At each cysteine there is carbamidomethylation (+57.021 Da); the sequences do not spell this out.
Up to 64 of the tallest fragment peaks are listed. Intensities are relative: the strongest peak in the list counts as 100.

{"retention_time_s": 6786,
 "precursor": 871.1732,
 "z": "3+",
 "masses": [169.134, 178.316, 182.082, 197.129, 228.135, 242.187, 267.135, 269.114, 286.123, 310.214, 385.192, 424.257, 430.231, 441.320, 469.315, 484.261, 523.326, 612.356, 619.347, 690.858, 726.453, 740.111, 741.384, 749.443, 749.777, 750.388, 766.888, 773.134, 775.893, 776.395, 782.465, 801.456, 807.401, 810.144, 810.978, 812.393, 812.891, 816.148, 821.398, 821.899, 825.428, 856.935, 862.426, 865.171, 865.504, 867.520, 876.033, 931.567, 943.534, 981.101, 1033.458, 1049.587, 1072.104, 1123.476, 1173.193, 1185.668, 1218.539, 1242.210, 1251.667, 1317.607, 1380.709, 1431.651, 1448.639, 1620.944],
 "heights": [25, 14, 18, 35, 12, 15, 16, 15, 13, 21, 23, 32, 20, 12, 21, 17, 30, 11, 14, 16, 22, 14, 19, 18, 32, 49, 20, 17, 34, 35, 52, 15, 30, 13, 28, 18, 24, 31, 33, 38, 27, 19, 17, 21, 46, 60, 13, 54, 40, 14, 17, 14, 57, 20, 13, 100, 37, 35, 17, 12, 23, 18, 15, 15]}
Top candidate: KIGGIGTVPVGRVETGVLKPGMVVTF
How sure: 0.90
Modified residues: none
Chemical formula: C119H203N31O32S
Calculated mass: 2610.4931 Da
Mass error: +1.8 ppm
Bond coverage: 8 of 25
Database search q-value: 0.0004
What each peak is:
228.14	internal IGG
242.19	b2
267.14	y2
286.12	internal PGM
385.19	internal PGMV
441.32	a5
469.32	b5
484.26	internal PGMVV
726.45	b8
750.39	y7
810.98	b17(2+)
865.17	precursor-18(3+)
865.50	precursor-17(3+)
867.52	b18(2+)
931.57	b19(2+)
943.53	y18(2+)
1072.10	y21(2+)
1173.19	b24(2+)
1185.67	y24(2+)
1242.21	y25(2+)
1620.94	b17

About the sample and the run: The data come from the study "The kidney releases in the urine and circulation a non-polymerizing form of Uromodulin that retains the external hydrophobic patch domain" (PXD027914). Sampled organism(s): Homo sapiens. Sample conditions: method: Orbitrap Fusion Lumos, chymotrypsin digest, EThcD. Digestion was done with chymotrypsin. Method used for fragmentation: HCD.